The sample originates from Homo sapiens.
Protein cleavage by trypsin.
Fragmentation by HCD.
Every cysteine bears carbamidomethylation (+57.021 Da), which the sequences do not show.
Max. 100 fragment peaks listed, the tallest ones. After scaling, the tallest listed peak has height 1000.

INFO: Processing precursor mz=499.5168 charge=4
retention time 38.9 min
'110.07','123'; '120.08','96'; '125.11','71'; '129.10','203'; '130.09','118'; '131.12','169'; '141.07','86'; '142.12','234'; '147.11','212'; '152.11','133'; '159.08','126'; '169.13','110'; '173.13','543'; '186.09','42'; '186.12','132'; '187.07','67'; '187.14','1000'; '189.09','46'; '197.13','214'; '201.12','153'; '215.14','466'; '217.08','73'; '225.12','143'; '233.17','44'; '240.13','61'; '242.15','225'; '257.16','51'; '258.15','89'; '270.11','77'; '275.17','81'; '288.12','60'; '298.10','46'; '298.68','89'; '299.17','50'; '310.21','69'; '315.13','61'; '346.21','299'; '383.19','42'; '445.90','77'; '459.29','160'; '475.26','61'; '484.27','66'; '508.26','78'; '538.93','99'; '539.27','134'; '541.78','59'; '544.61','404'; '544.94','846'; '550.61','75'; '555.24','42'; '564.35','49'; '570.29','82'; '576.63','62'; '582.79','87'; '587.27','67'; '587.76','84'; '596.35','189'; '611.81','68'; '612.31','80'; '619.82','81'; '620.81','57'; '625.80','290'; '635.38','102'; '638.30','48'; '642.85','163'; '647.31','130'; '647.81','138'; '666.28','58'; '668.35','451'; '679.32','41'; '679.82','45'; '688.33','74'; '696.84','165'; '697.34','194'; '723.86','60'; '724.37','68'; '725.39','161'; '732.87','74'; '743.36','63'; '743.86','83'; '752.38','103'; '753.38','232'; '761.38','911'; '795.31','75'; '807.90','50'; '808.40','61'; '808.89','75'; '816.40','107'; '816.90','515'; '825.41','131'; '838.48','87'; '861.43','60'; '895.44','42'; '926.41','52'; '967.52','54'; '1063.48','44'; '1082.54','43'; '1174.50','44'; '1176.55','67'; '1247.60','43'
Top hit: LTLQGELTGDELEHIAQK
ID confidence: high, 99%
Species: Homo sapiens
Measured neutral mass: 1994.038 Da
Annotated peaks: {"immonium H": 110.07, "y1-H2O": 129.10, "y1-NH3": 130.09, "TG-H2O internal": 141.07, "y1": 147.11, "TG internal": 159.08, "QG internal": 186.09, "GE internal": 187.07, "a2": 187.14, "b2-H2O": 197.13, "b2": 215.14, "LQ internal": 242.15, "y2-H2O": 257.16, "y2-NH3": 258.15, "y2": 275.17, "y5^2": 298.68, "LQG internal": 299.17, "b3-H2O": 310.21, "QGE internal": 315.13, "y3": 346.21, "y4": 459.29, "y8-H2O^2": 475.26, "y8^2": 484.27, "y9^2": 541.78, "y10^2": 570.29, "y5": 596.35, "y11-H2O^2": 611.81, "y11-NH3^2": 612.31, "y11^2": 620.81, "y12-H2O^2": 668.35, "y6": 725.39, "y13-H2O^2": 732.87, "y14-H2O^2": 761.38, "b15-NH3^2": 816.90, "b15^2": 825.41, "y7": 838.48, "y8": 967.52, "y9": 1082.54}